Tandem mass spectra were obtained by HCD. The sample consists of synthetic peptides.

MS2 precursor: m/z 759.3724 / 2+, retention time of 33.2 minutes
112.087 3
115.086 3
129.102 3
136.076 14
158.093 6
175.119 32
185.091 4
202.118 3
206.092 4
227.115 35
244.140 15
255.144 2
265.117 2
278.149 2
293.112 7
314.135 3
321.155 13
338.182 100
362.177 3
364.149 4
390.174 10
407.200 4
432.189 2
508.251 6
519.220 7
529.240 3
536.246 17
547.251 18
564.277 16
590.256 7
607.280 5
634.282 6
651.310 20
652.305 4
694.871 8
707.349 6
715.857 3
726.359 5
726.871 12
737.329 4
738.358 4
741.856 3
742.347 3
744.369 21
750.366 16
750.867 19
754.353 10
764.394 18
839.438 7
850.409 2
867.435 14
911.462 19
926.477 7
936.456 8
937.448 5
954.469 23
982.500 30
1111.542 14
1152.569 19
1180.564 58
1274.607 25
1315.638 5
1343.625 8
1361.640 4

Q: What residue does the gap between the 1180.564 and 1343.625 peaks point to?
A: That is a gap of 163.061, so it matches tyrosine (Y) (residue mass 163.063).

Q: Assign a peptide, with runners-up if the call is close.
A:
#1 SRYEAFLSPEYR [very high]

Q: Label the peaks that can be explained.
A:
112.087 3 imm R-NH3
115.086 3 unassigned
129.102 3 unassigned
136.076 14 imm Y
158.093 6 y1-NH3
175.119 32 y1
185.091 4 int SP
202.118 3 unassigned
206.092 4 unassigned
227.115 35 b2-NH3
244.140 15 b2
255.144 2 unassigned
265.117 2 int YE-CO
278.149 2 unassigned
293.112 7 int YE
314.135 3 int SPE
321.155 13 y2-NH3
338.182 100 y2
362.177 3 unassigned
364.149 4 int YEA
390.174 10 b3-NH3
407.200 4 b3
432.189 2 unassigned
508.251 6 a4
519.220 7 b4-NH3
529.240 3 unassigned
536.246 17 b4
547.251 18 y4-NH3
564.277 16 y4
590.256 7 b5-NH3
607.280 5 b5
634.282 6 y5-NH3
651.310 20 y5
652.305 4 unassigned
694.871 8 unassigned
707.349 6 y11-NH3++
715.857 3 y11++
726.359 5 a6
726.871 12 unassigned
737.329 4 b6-NH3
738.358 4 unassigned
741.856 3 unassigned
742.347 3 unassigned
744.369 21 unassigned
750.366 16 precursor-H2O++
750.867 19 precursor-H2O++ M+1
754.353 10 b6
764.394 18 y6
839.438 7 a7
850.409 2 b7-NH3
867.435 14 b7
911.462 19 y7
926.477 7 a8
936.456 8 b8-H2O
937.448 5 b8-NH3
954.469 23 b8
982.500 30 y8
1111.542 14 y9
1152.569 19 a10
1180.564 58 b10
1274.607 25 y10
1315.638 5 a11
1343.625 8 b11
1361.640 4 unassigned

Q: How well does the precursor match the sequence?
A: Calculated m/z 759.3728 implies an error of -0.5 ppm.

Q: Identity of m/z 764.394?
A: That peak, m/z 764.394, is y6: the last 6 residues (LSPEYR), charge 1+.

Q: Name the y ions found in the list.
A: y1, y2, y4, y5, y6, y7, y8, y9, y10 and y11.